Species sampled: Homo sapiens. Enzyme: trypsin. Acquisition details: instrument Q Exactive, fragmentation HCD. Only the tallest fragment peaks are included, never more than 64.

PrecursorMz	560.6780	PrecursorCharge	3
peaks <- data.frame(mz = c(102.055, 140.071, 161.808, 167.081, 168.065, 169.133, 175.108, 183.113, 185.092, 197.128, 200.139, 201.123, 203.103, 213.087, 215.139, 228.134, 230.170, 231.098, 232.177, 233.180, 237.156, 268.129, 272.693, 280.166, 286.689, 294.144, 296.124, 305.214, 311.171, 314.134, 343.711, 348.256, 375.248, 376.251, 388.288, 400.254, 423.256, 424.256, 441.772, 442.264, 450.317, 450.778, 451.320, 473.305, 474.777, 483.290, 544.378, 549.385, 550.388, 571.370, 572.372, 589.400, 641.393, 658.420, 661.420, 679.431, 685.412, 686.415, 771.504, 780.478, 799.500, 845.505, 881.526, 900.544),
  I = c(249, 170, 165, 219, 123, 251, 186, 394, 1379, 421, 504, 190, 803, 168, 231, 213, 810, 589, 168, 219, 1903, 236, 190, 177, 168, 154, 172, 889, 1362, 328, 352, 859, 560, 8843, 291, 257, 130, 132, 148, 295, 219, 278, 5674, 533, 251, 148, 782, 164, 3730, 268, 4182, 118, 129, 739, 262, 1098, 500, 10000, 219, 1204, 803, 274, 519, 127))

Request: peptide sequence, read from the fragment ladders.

Neutral precursor mass: 1679.012 Da, from m/z 560.6780 at charge 3+.

y series read C-terminus first; origin at water plus a proton (19.018):
y1 451.320: +432.302 = K(+304.21)
y2 550.388: +99.068 = V
y3 679.431: +129.043 = E
y4 780.478: +101.047 = T
y5 881.526: +101.048 = T
Delta (MH+ - last y): 798.49 = an unread stretch

We read the b series from the N-terminus, starting from a proton (1.007):
b1 376.251: +375.244 = A with the terminal +304.21
b2 473.305: +97.054 = P
b3 572.372: +99.067 = V
b4 686.415: +114.043 = N
b5 799.500: +113.085 = L/I
b6 900.544: +101.044 = T

The matched peptide reads [TMTpro]-APVNITTEVK[TMTpro] and has a calculated mass of 1679.011 Da. Note that the steps do not separate L from I.

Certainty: 0.99
Identified fragments: [(102.055, "E immonium"), (169.133, "internal-PV-CO"), (175.108, "internal-TT-CO"), (185.092, "internal-TT-H2O"), (197.128, "internal-PV"), (200.139, "internal-NI-CO"), (203.103, "internal-TT"), (213.087, "internal-TE-H2O"), (215.139, "internal-IT"), (228.134, "internal-NI"), (231.098, "internal-TE"), (305.214, "tag ion"), (311.171, "internal-PVN"), (348.256, "a1"), (376.251, "b1"), (424.256, "internal-PVNI"), (451.320, "y1"), (473.305, "b2"), (544.378, "a3"), (550.388, "y2"), (572.372, "b3"), (658.420, "a4"), (661.420, "y3-H2O"), (679.431, "y3"), (686.415, "b4"), (771.504, "a5"), (780.478, "y4"), (799.500, "b5"), (881.526, "y5"), (900.544, "b6")]